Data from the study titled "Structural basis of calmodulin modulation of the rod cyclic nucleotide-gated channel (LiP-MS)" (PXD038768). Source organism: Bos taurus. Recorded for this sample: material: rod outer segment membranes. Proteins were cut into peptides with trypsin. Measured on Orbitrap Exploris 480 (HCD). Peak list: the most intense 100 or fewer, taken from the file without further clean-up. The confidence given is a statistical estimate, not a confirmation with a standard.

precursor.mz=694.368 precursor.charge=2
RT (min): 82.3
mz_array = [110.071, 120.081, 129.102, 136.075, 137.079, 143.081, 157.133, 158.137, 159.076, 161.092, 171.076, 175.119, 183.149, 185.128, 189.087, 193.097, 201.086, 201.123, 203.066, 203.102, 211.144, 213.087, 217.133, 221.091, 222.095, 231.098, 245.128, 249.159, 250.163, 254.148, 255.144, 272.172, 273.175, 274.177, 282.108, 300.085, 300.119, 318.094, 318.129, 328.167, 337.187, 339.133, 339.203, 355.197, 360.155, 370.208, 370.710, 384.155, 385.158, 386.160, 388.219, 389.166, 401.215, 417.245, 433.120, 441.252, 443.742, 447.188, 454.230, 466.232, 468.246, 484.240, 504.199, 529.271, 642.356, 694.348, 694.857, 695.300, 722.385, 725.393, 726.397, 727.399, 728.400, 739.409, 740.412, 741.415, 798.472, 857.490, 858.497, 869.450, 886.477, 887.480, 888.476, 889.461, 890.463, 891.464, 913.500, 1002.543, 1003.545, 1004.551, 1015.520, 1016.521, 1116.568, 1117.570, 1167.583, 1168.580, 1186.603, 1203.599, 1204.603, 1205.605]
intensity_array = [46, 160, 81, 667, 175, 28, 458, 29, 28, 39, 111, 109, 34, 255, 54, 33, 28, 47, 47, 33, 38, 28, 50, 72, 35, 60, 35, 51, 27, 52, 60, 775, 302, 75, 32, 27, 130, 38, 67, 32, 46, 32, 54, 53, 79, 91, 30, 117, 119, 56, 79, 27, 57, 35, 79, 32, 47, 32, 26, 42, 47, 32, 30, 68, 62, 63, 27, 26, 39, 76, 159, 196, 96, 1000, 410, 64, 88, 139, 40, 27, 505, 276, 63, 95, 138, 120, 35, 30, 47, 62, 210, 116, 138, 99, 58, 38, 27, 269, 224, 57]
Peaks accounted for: 120.081 (imm F); 157.133 (a2); 158.137 (a2 iso1); 161.092 (int ST-28); 171.076 (int ST-18); 175.119 (y1); 183.149 (int PL-28); 185.128 (b2); 189.087 (int ST); 201.123 (int LS); 203.102 (int TE-28); 211.144 (int PL); 213.087 (int TE-18); 217.133 (int FP-28); 231.098 (int TE); 245.128 (int FP); 254.148 (b3-18); 255.144 (y2-17); 272.172 (y2); 273.175 (y2 iso1); 274.177 (y2 iso2); 300.119 (int STE-18); 318.129 (int STE); 339.203 (int PLQ); 355.197 (b4-18); 370.208 (y6^2); 370.710 (y6^2 iso1); 401.215 (y3); 443.742 (y7^2); 468.246 (int PLQE); 484.240 (b5-18); 529.271 (y4); 642.356 (y5); 722.385 (y6-17); 739.409 (y6); 740.412 (y6 iso1); 741.415 (y6 iso2); 869.450 (y7-17); 886.477 (y7); 887.480 (y7 iso1); 888.476 (y7 iso2); 1015.520 (y8); 1016.521 (y8 iso1); 1203.599 (y10); 1204.603 (y10 iso1); 1205.605 (y10 iso2)
Peptide: ALSTEFPLQEPR
Confidence: confident
PTMs: none
Share of listed intensity explained: 63%
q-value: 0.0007
Source protein: Regulator of G-protein signaling 9-binding protein (RGS9BP, Q8MJG0)
Neutral mass: 1386.721 Da
Termini: one end was not made by the enzyme
Stretches of unproven order: A1-L2, S3-T4